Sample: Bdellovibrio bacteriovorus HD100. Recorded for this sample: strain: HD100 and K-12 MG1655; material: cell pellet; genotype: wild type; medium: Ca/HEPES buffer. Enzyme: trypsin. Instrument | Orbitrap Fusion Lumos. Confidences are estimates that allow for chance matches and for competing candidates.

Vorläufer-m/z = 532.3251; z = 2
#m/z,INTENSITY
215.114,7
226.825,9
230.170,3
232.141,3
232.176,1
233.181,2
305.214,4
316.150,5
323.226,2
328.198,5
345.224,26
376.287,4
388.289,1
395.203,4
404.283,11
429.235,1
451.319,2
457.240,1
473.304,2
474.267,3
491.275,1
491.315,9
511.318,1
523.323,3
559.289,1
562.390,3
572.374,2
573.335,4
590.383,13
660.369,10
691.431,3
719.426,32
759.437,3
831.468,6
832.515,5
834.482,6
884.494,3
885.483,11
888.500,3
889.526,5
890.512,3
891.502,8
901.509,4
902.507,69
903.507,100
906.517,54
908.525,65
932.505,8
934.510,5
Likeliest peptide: (tmtpro)-VSVELGR (90%); or (tmtpro)-VSVEIGR (5%)
Mods: a TMTpro tag on the N-terminus | Elemental formula: C40[13C]7H83N11[15N]2O14 | Calculated mass: 1062.6358 Da | Mass error: -0.1 ppm | Share of listed intensity explained: 30% | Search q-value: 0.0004 | Organism: Bdellovibrio bacteriovorus | Observed mass: 1062.636 Da | Residues the ladder does not order: none
Peak identities (top candidate): 215.11 = y2-NH3+; 232.14 = y2+; 305.21 = whole tag; 316.15 = int(SVE); 328.20 = y3-NH3+; 345.22 = y3+; 376.29 = a1+; 404.28 = b1+; 429.24 = int(SVEL); 457.24 = y4-NH3+; 473.30 = b2-H2O+; 474.27 = y4+; 491.32 = b2+; 523.32 = precursor-H2O++; 562.39 = a3+; 572.37 = b3-H2O+; 573.34 = y5+; 590.38 = b3+; 660.37 = y6+; 691.43 = a4+; 719.43 = b4+; 832.52 = b5+; 889.53 = b6+